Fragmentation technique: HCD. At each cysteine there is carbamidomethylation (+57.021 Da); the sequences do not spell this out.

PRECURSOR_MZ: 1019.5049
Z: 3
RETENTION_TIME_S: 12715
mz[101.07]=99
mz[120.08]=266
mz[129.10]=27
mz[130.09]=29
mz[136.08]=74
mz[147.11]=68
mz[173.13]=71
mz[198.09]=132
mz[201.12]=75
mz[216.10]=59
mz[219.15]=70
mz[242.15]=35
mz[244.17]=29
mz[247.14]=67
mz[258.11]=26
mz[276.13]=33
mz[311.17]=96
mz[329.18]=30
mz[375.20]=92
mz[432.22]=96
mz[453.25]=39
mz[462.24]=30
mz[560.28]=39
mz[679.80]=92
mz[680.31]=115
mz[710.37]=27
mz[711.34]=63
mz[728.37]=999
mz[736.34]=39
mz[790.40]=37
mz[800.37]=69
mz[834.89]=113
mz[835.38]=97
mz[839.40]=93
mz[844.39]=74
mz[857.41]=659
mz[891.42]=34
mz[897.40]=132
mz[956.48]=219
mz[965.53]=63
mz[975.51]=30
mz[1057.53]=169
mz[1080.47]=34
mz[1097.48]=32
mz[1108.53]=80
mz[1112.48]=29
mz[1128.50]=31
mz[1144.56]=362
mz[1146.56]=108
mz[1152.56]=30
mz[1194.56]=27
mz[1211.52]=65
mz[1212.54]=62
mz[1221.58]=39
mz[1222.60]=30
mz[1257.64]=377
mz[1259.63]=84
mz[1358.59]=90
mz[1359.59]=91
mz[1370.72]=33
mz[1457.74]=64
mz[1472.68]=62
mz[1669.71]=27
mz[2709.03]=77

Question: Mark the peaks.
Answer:
y3 432.22
y4 560.28
y6 728.37
y7 857.41
y8 956.48
y9 1057.53
y10 1144.56
y11 1257.64
y12 1370.72
y13 1457.74
b2 247.14
b3 375.20
b4 462.24
b8 897.40
b10 1097.48
b11 1211.52
b12 1358.59
y2-H2O 258.11
y6-H2O 710.37
y6-NH3 711.34
y7-H2O 839.40
b10-NH3 1080.47
a2 219.15
internal SI-CO 173.13
internal QS-H2O 198.09
internal SI 201.12
internal QS 216.10
internal IQ 242.15
internal FQ 276.13
internal IQS-H2O 311.17
internal IQS 329.18
internal PAQR 453.25
Imm-Q 101.07
Imm-F 120.08
Imm-Y 136.08
b12 isotope 1359.59

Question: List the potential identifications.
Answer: VFQSSANYAENFIQSIISTVEPAQRQE (prob. 99%)